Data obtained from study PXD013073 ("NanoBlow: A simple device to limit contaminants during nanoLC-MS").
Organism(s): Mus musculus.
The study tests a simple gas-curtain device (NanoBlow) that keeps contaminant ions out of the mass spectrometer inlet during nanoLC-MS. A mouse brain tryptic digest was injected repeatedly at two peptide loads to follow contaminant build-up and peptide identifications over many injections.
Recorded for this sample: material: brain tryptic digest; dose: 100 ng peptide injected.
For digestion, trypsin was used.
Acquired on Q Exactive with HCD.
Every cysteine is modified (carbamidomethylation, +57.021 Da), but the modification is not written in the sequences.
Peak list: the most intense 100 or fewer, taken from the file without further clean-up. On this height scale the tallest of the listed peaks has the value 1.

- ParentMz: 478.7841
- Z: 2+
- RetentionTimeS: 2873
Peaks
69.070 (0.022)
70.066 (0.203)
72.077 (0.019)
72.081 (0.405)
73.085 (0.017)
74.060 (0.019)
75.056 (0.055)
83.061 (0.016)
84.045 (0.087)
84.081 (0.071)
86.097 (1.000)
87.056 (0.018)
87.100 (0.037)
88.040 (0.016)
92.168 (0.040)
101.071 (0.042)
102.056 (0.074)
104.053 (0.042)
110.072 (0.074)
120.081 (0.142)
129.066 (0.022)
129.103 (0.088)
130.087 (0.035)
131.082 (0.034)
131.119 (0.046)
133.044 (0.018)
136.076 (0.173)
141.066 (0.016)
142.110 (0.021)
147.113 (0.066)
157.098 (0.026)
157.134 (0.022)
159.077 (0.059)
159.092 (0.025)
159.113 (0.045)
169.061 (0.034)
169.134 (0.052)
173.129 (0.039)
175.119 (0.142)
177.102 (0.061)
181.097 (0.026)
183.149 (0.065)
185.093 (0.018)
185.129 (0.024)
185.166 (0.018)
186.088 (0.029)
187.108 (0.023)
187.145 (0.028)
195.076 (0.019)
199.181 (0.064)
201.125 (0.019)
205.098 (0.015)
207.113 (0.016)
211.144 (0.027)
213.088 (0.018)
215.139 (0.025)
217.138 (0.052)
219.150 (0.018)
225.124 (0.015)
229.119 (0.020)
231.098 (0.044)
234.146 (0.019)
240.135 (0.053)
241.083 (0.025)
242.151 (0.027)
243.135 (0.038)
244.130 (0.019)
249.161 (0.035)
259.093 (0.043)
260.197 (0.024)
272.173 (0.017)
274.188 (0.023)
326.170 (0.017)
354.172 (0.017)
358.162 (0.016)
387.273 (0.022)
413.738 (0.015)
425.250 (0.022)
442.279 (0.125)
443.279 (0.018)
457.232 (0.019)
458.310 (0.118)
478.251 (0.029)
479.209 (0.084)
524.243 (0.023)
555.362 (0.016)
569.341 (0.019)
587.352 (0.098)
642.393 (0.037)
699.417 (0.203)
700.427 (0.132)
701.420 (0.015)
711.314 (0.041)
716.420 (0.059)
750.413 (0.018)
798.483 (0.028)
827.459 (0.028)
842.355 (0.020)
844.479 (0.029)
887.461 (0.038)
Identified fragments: y1 +R (175.119); y4 +PGL (442.279); y5 +L (555.362); y6 +S (642.393); y7 +G (699.417); y8 +V (798.483); b2 +AS (159.077); y4-NH3 (425.250); b2-H2O (141.066); b3-H2O (240.135); a2 (131.082); int(VG-CO) (129.103); int(VG) (157.098); int(SV-CO) (159.113); int(SL-CO) (173.129); int(LP-CO) (183.149); int(SV) (187.108); int(SL) (201.125); int(LP) (211.144); int(SVG) (244.130); imm(P) (70.066); imm(V) (72.081); imm(L/I) (86.097); imm(V) M+1 (73.085); imm(L/I) M+1 (87.100); y4 M+1 (443.279)
Putative peptide: ASVGSLPGLR (near certain, 99%)
Modified residues: none | Molecular formula: C41H73N13O13 | Calculated monoisotopic mass: 955.5451 Da | Precursor error: +8.9 ppm | Bonds covered: 6 of 9 | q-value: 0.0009 | Protein's organism: Mus musculus | Precursor neutral mass: 955.554 Da | Order taken from the database: A1-S2, P7-L9